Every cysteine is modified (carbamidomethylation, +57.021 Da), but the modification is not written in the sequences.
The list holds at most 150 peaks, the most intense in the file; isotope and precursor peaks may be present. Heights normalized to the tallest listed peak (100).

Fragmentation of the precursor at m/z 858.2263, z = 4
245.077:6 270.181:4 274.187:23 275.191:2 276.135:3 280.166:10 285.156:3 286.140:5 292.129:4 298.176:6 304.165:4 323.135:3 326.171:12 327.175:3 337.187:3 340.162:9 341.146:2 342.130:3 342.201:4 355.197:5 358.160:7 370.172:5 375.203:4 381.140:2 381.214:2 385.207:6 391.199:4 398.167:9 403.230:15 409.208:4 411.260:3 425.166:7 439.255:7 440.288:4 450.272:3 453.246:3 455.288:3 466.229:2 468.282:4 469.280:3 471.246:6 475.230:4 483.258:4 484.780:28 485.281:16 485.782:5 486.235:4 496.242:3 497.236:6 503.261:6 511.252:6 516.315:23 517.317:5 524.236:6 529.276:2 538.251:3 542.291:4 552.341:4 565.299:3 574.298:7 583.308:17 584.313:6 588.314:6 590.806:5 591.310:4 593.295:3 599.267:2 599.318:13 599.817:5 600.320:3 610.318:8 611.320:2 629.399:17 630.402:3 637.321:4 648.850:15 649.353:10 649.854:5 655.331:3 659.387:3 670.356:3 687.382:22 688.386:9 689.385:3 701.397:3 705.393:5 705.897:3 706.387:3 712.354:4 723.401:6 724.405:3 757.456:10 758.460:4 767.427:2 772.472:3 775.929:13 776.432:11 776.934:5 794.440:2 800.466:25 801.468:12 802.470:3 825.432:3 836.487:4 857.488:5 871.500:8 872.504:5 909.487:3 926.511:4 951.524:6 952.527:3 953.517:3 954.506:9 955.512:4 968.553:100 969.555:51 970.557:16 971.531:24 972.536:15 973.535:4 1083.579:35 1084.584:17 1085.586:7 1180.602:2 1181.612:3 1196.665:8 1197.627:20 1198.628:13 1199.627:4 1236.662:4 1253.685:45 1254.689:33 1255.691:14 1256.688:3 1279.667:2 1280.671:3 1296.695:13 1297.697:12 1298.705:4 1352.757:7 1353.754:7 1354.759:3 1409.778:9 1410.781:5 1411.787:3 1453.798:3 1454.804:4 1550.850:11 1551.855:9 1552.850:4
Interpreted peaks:
* 274.187 = y2
* 403.230 = y3
* 516.315 = y4
* 629.399 = y5
* 757.456 = y6
* 871.500 = y7
* 968.553 = y8
* 484.780 = y8^2
* 1083.579 = y9
* 542.291 = y9^2
* 1196.665 = y10
* 1253.685 = y11
* 1352.757 = y12
* 1453.798 = y13
* 1550.850 = y14
* 775.929 = y14^2
* 954.506 = y17^2
* 304.165 = b3
* 375.203 = b4
* 503.261 = b5
* 574.298 = b6
* 687.382 = b7
* 800.466 = b8
* 971.531 = b10
* 1197.627 = b12
* 1296.695 = b13
* 1409.778 = b14
* 951.524 = y8-NH3
* 1236.662 = y11-NH3
* 486.235 = b5-NH3
* 670.356 = b7-NH3
* 953.517 = b10-H2O
* 1180.602 = b12-NH3
* 1279.667 = b13-NH3
* 659.387 = a7
* 772.472 = a8
* 245.077 = int(DE)
* 270.181 = int(VGL)
* 276.135 = int(GFA)
* 280.166 = int(PTV-H2O)
* 285.156 = int(IGN)
* 286.140 = int(GLD)
* 298.176 = int(PTV)
* 323.135 = int(NPE-H2O)
* 326.171 = int(PEV)
* 340.162 = int(PNQ)
* 341.146 = int(NPE)
* 342.130 = int(DEP)
* 342.201 = int(EVL)
* 355.197 = int(PTVG)
* 358.160 = int(LDE)
* 385.207 = int(VGLD)
* 398.167 = int(GNPE)
* 439.255 = int(PEVL)
* 453.246 = int(PNQI)
* 455.288 = int(EVLI)
* 468.282 = int(PTVGL)
* 469.280 = int(NQIL)
* 471.246 = int(ILDE)
* 552.341 = int(PEVLI)
* 583.308 = int(PTVGLD)
* 275.191 = y2 iso1
* 327.175 = int(PEV) iso1
* 485.281 = y8^2 iso1
* 485.782 = y8^2 iso2
* 517.317 = y4 iso1
* 584.313 = int(PTVGLD) iso1
* 630.402 = y5 iso1
* 688.386 = b7 iso1
* 689.385 = b7 iso2
* 758.460 = y6 iso1
* 776.432 = y14^2 iso1
* 776.934 = y14^2 iso2
* 801.468 = b8 iso1
* 802.470 = b8 iso2
* 872.504 = y7 iso1
* 952.527 = y8-NH3 iso1
* 969.555 = y8 iso1
* 970.557 = y8 iso2
* 972.536 = b10 iso1
* 973.535 = b10 iso2
* 1084.584 = y9 iso1
* 1085.586 = y9 iso2
* 1181.612 = b12-NH3 iso1
* 1198.628 = b12 iso1
* 1199.627 = b12 iso2
* 1254.689 = y11 iso1
* 1255.691 = y11 iso2
* 1256.688 = y11 iso3
* 1280.671 = b13-NH3 iso1
* 1297.697 = b13 iso1
* 1298.705 = b13 iso2
* 1353.754 = y12 iso1
* 1354.759 = y12 iso2
* 1410.781 = b14 iso1
* 1411.787 = b14 iso2
* 1454.804 = y13 iso1
* 1551.855 = y14 iso1
* 1552.850 = y14 iso2
Suggested sequence: VGFAQALIGNPEVLILDEPTVGLDPNQILEVR (confident)
Molecular formula: C155H253N39O48
Calculated monoisotopic mass: 3428.8555 Da
Error: +6.0 ppm
Share of listed intensity explained: 82%
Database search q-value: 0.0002
From protein: ABC transporter related protein (Cthe_2706, A3DIX6)
Protein's organism: Acetivibrio thermocellus
Precursor neutral mass: 3428.876 Da

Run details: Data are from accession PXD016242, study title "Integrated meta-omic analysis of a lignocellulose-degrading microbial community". Conditions of this sample: organism: SEM1b microbial consortium (Ruminiclostridium thermocellum, Coprothermobacter proteolyticus, Methanothermobacter thermautotrophicus and others); material: cells from culture; medium: spruce cellulose medium; time: 23 h. Proteolysis: trypsin. Data were collected with HCD fragmentation on Q Exactive.